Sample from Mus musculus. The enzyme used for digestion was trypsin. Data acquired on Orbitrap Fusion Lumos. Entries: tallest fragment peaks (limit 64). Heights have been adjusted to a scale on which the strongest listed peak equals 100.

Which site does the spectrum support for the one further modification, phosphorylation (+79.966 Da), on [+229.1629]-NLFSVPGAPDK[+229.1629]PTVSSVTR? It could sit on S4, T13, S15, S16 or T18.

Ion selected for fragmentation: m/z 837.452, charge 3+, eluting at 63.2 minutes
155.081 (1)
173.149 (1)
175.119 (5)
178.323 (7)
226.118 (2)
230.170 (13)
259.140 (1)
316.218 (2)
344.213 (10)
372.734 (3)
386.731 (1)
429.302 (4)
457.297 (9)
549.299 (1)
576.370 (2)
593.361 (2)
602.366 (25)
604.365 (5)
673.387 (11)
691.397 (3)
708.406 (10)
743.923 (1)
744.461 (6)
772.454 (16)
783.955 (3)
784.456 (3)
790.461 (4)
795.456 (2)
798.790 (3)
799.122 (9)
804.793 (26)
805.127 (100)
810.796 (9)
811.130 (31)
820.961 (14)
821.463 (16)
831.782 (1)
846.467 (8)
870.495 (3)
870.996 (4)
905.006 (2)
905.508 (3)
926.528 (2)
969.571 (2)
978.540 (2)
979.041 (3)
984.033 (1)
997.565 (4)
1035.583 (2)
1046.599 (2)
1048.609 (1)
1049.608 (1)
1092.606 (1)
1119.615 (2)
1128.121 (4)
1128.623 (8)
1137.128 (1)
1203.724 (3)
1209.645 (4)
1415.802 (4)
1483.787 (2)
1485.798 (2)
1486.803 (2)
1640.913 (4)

With the modification at S4, the peptide reads [+229.1629]-NLFS[+79.9663]VPGAPDK[+229.1629]PTVSSVTR. y9(2+) at 602.366, y11(2+) at 708.406 and y14(2+) at 820.961 will fit S4 but will not fit T13. Checked against y9(2+) at 602.366, y11(2+) at 708.406 and y14(2+) at 820.961: S4 fits, no fit for S15. Localization to S4 is in line with y9(2+) at 602.366, y11(2+) at 708.406 and y14(2+) at 820.961; localization to S16 is not.

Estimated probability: 99%
Fragment matches: 155.081 [int(PG)], 175.119 [y1], 226.118 [int(PGA)], 230.170 [intact tag], 259.140 [y2-17], 316.218 [a1], 344.213 [b1], 429.302 [a2], 457.297 [b2], 549.299 [y5], 576.370 [a3], 593.361 [y9-18(2+)], 602.366 [y9(2+)], 604.365 [b3], 673.387 [b4-98], 708.406 [y11(2+)], 743.923 [y12(2+)], 772.454 [b5-98], 783.955 [b11-98(2+)], 784.456 [b11-98(2+) M+1], 795.456 [int(PGAPDK[+229.1629])], 804.793 [precursor-98(3+)], 820.961 [y14(2+)], 821.463 [y14(2+) M+1], 831.782 [precursor-17(3+)], 846.467 [y8], 870.495 [y15(2+)], 870.996 [y15(2+) M+1], 905.006 [y16-98(2+)], 905.508 [y16-98(2+) M+1], 926.528 [b7-98], 978.540 [y17-98(2+)], 979.041 [y17-98(2+) M+1], 997.565 [b8-98], 1203.724 [y9], 1209.645 [b10-98], 1415.802 [y11], 1640.913 [y14]